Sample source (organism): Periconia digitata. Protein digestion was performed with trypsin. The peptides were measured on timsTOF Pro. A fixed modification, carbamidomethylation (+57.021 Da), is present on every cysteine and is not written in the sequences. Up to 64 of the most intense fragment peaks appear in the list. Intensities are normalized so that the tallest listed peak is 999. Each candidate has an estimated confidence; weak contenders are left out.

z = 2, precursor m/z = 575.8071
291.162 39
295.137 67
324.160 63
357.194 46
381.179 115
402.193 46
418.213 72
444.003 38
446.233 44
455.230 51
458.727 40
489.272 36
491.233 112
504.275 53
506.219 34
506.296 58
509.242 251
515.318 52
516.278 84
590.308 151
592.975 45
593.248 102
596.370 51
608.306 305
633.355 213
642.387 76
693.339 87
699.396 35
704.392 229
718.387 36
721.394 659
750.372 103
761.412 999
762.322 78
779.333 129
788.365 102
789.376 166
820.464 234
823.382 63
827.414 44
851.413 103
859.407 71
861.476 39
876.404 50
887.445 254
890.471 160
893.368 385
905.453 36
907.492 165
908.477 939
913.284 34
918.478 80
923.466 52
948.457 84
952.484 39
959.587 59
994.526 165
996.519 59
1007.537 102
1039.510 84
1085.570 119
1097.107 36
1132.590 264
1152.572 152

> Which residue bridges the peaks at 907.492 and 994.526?
With a residue mass of 87.032, serine (S) matches the gap of 87.034.

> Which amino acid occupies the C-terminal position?
Histidine, H.

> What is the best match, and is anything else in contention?
#1 GVSSVIVGAGPAH (0.99)

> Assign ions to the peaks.
324.16  y3
381.18  y4
509.24  y6
608.31  y7
642.39  b7
699.40  b8
721.39  y8
820.46  y9
907.49  y10
994.53  y11

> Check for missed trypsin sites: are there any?
None were missed.

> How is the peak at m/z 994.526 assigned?
The ion y11 accounts for m/z 994.526: the last 11 residues (SSVIVGAGPAH), charge 1+.

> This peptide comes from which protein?
Uncharacterized protein (PDIGIT_LOCUS11986, A0A9W4UMS8), residues 155 to 167.

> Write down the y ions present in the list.
y3, y4, y6, y7, y8, y9, y10 and y11.